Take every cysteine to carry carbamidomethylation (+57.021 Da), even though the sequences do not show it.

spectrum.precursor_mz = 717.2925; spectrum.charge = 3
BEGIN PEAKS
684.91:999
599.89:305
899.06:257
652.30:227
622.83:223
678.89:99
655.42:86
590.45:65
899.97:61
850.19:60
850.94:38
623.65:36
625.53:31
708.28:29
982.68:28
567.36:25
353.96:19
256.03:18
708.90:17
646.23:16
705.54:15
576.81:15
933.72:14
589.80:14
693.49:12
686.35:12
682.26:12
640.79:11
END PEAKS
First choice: DAS[+79.9663]PPGS[+79.9663]EPEIDRLS[+79.9663]AIR
Certainty: 90%
PTMs: phosphorylation on S3, phosphorylation on S7 and phosphorylation on S15; Precursor error: +1.2 ppm; Share of listed intensity explained: 70%; Backbone bonds with an ion: 3 of 17; Neutral mass: 2148.856 Da
Interpreted peaks:
599.89  y15³⁺
622.83  y16-H3PO4³⁺
625.53  y10²⁺
655.42  y16³⁺
684.91  precursor-H3PO4³⁺
899.06  y15²⁺
982.68  y16²⁺

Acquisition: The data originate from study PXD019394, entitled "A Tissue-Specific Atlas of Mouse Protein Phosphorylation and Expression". The sample under study is from Mus musculus. Sample details: run type: fraction series; material: testis; extract: phosphopeptides, SCX-IMAC enrichment; fraction: 2. Enzymatic digestion was performed using trypsin. Measured on LTQ Orbitrap (CID). The fragment scans are low resolution (about ±0.5 m/z).